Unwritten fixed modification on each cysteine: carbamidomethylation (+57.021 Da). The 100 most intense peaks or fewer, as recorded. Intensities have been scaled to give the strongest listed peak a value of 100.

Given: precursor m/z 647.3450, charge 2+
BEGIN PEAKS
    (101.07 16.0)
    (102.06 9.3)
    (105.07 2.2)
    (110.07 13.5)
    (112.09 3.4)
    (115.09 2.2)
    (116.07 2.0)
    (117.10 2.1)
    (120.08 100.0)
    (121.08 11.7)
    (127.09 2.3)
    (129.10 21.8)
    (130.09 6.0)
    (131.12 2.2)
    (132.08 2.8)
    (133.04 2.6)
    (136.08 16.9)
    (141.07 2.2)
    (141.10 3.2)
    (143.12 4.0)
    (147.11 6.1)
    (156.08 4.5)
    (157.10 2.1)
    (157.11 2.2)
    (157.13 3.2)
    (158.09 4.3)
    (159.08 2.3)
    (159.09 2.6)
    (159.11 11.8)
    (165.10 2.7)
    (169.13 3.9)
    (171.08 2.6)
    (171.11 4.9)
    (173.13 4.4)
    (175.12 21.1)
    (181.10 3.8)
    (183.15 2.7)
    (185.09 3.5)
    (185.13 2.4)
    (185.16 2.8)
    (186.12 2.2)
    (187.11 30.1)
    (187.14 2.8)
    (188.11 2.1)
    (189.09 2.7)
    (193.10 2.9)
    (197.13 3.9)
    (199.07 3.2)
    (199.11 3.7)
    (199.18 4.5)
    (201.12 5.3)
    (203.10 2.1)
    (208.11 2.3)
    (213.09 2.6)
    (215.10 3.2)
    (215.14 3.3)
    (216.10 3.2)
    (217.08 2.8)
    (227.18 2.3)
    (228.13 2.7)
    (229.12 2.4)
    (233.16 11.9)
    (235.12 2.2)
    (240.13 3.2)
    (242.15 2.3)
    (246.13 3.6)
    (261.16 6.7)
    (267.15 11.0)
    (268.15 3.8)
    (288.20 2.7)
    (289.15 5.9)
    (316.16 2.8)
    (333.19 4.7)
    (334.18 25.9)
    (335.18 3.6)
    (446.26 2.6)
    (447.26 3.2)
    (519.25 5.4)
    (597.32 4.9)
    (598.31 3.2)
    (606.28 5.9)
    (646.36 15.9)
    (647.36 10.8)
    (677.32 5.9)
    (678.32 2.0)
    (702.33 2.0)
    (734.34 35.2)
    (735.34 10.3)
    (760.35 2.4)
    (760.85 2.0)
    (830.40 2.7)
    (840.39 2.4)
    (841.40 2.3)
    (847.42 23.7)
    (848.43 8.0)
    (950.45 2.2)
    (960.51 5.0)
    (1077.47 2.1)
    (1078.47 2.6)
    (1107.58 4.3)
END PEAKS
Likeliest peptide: SVFILGASGETGR [99%]
PTMs: none
Chemical formula: C56H92N16O19
Matched intensity: 58%
Bond coverage: 9 of 12
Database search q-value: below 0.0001
Protein: Protein HTATIP2 (HTATIP2, Q9BUP3)
Neutral mass: 1292.675 Da
Order not fixed by the main ion series: S1-V2, G9-E10, T11-G12
Matched peaks:
E immonium	102.06
R-17 immonium	112.09
F immonium	120.08
F immonium+i	121.08
internal-AS-18	141.07
internal-LG-28	143.12
y1-18	157.11
y1-17	158.09
internal-AS	159.08
a2	159.11
internal-LG	171.11
y1	175.12
b2	187.11
b2+i	188.11
internal-IL-28	199.18
internal-GAS	216.10
internal-IL	227.18
internal-FI-28	233.16
internal-LGA	242.15
internal-FI	261.16
b3-18	316.16
y3	333.19
b3	334.18
b3+i	335.18
b4	447.26
y5	519.25
y6	606.28
y7	677.32
y7+i	678.32
y8	734.34
y8+i	735.34
y9-17	830.40
y9	847.42
y9+i	848.43
y10	960.51
y11	1107.58

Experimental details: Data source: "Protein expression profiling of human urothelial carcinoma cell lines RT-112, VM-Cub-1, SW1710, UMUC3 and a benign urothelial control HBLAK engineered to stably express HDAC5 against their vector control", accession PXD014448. The biological material was derived from Homo sapiens. Cells lysed in urea/thiourea/CHAPS buffer, proteins stacked in acrylamide gel, in-gel trypsin digestion; label-free LC-MS on Ultimate 3000 RSLC with 2 h gradient and Q Exactive Plus, data-dependent top10; MaxQuant LFQ. The sample: strain: VM-CUB-1; material: cultured cells; genotype: HDAC5 overexpression (lentiviral); health: urothelial carcinoma; medium: DMEM GlutaMAX with 10% fetal calf serum. The proteins were cleaved with trypsin. Fragmentation by HCD.